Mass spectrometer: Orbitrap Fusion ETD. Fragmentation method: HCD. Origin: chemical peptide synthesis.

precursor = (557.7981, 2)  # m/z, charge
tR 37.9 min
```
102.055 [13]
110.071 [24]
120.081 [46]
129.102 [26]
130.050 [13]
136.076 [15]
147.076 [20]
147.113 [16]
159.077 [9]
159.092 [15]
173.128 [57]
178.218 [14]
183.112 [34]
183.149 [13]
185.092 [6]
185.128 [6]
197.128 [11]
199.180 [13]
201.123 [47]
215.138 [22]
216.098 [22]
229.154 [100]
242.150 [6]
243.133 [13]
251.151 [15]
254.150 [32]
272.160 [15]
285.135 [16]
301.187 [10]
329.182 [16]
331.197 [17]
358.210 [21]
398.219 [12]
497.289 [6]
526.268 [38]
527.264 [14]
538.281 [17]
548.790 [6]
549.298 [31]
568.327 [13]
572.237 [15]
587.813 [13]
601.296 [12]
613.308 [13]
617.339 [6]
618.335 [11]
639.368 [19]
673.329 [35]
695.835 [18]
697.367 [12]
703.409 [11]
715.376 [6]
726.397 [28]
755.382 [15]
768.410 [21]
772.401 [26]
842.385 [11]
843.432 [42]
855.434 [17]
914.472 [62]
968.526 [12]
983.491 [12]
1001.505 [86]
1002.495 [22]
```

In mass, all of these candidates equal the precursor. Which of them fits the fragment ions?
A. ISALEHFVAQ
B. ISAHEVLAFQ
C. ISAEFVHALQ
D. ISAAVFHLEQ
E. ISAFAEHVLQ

Chosen: D (ISAAVFHLEQ).

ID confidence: confident
Fragment assignments: imm. E = 102.055 | imm. H = 110.071 | imm. F = 120.081 | y1-NH3 = 130.050 | y1 = 147.076 | int(SA) = 159.077 | a2 = 173.128 | b2-H2O = 183.112 | b2 = 201.123 | int(LE-CO) = 215.138 | int(AAV) = 242.150 | int(LE) = 243.133 | int(HL) = 251.151 | b3-H2O = 254.150 | b3 = 272.160 | int(FH) = 285.135 | int(SAAV) = 329.182 | int(FHL) = 398.219 | int(VFHL) = 497.289 | y4 = 526.268 | int(FHLE) = 527.264 | prec-H2O^2 = 548.790 | y5 = 673.329 | b7 = 726.397 | y6-NH3 = 755.382 | y6 = 772.401 | y7 = 843.432 | y8 = 914.472 | b9 = 968.526 | y9-H2O = 983.491 | y9 = 1001.505 | y9+i = 1002.495